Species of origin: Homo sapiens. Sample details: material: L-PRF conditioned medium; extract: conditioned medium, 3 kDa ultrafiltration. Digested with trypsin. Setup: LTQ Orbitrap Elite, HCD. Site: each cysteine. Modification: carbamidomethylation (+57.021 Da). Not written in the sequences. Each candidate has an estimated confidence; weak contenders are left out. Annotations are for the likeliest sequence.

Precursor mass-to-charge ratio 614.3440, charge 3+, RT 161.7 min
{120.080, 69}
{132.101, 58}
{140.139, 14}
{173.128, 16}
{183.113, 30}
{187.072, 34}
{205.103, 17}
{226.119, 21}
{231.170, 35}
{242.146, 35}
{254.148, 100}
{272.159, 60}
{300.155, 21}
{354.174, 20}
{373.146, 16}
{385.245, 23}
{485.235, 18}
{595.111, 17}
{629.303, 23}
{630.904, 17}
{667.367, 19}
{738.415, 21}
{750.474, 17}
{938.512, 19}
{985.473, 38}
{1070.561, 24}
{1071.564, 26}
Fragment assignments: y1+ +L 132.101, y2+ +V 231.170, b3+ +LSA 272.159, b4+ +L 385.245, b7+ +PQG 667.367, b8+ +A 738.415, b11+ +FQG 1070.561, b2-H2O+ 183.113, b3-H2O+ 254.148, a2+ 173.128, internal GE 187.072, internal PQ 226.119, internal LGE 300.155, internal PQGA 354.174, internal PQGAFQ 629.303, imm. F 120.080, b11+ M+1 1071.564
Best candidate: LSALPQGAFQGLGELQVL
How sure: 90%
Other contenders: -
PTMs: none
Theoretical neutral mass: 1840.0094 Da
Error: +0.4 ppm
Taxon: Homo sapiens
Order not fixed by the main ion series: L1-A3, P5-G7, F9-G11, L12-Q16